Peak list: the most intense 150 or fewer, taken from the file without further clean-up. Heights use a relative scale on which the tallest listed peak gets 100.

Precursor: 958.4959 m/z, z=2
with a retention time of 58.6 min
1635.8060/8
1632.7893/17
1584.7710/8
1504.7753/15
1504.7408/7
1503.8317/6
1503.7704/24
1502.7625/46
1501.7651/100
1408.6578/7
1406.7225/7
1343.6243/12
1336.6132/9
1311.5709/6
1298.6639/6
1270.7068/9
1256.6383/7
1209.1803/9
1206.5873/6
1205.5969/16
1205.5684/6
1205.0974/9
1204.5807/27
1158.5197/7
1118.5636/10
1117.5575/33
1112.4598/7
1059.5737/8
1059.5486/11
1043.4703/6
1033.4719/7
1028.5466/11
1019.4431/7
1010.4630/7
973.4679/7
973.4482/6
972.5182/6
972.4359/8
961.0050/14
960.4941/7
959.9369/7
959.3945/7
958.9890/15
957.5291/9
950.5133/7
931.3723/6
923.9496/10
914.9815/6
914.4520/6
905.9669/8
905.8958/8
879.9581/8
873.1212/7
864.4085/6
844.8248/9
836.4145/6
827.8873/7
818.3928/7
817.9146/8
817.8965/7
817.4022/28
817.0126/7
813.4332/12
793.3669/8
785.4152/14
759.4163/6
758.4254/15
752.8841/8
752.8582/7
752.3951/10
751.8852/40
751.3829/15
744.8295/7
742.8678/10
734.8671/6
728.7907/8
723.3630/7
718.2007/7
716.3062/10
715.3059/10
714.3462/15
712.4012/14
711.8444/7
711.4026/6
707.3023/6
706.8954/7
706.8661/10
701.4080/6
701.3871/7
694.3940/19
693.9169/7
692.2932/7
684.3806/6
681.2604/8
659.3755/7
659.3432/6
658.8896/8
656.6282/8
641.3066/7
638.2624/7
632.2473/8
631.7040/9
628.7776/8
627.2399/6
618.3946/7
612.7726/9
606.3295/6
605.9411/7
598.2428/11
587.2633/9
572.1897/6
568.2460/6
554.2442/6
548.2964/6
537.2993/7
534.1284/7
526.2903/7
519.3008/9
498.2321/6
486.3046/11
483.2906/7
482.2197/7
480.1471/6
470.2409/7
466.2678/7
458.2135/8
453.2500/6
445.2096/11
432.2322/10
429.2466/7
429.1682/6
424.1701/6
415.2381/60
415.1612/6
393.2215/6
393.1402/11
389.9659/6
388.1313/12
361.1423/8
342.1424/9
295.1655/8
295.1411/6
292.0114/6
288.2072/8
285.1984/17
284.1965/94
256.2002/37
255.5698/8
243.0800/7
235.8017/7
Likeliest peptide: (+57.02)-ILMPSLSPTMEEGNIVK
Conf.: weak, 40%
Observed mass: 1914.977 Da
Assignments: 256.2002 (a(2)), 284.1965 (b(2)), 285.1984 (b(2)+i), 415.2381 (b(3)), 659.3432 (y(12)²⁺), 659.3755 (y(6)), 694.3940 (b(6)-H2O), 712.4012 (b(6)), 742.8678 (y(14)-NH3²⁺), 751.3829 (y(14)²⁺), 1117.5575 (y(10)), 1118.5636 (y(10)+i), 1204.5807 (y(11)), 1501.7651 (y(14)), 1502.7625 (y(14)+i), 1503.7704 (y(14)+2i), 1504.7753 (y(14)+3i), 1632.7893 (y(15))

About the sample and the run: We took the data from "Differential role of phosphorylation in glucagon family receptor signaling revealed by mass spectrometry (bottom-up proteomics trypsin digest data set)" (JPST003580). Material from Homo sapiens was analysed. Recorded for this sample: strain: FreeStyle 293-F; material: cells; treatment: vehicle (DMSO); time: 10 min. Cleaved with trypsin.